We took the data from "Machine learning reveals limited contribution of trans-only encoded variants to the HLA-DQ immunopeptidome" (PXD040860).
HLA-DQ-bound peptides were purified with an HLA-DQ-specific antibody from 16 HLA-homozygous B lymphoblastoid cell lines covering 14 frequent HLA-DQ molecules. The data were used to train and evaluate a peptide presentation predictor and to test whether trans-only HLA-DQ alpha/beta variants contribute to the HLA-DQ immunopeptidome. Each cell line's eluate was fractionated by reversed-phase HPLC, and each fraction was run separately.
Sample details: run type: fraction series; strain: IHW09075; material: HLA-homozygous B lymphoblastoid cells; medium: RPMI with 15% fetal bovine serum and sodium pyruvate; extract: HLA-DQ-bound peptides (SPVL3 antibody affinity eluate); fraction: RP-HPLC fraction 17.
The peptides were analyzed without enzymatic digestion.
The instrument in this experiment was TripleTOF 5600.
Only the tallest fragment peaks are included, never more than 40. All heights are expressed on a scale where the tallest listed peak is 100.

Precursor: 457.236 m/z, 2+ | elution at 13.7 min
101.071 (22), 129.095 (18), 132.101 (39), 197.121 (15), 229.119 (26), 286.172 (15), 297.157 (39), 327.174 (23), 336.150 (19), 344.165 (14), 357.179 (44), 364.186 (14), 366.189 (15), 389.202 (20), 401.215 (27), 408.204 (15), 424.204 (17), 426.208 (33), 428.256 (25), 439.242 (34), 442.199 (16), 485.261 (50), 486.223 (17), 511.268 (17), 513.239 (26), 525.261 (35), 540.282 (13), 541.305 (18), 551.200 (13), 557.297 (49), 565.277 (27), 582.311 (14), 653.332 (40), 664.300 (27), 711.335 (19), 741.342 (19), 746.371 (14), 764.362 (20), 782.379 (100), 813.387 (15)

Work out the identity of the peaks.
132.101 y(1) +L; 389.202 y(3) +QE; 557.297 y(5) +PA; 229.119 b(2) +VE; 357.179 b(3) +Q; 525.261 b(5) +PA; 653.332 b(6) +Q; 782.379 b(7) +E; 540.282 y(5)-NH3; 764.362 b(7)-H2O; 297.157 internal-QPA; 101.071 Q immonium

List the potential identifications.
1. VEQPAQEL	near certain

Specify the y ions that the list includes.
y1, y3 and y5.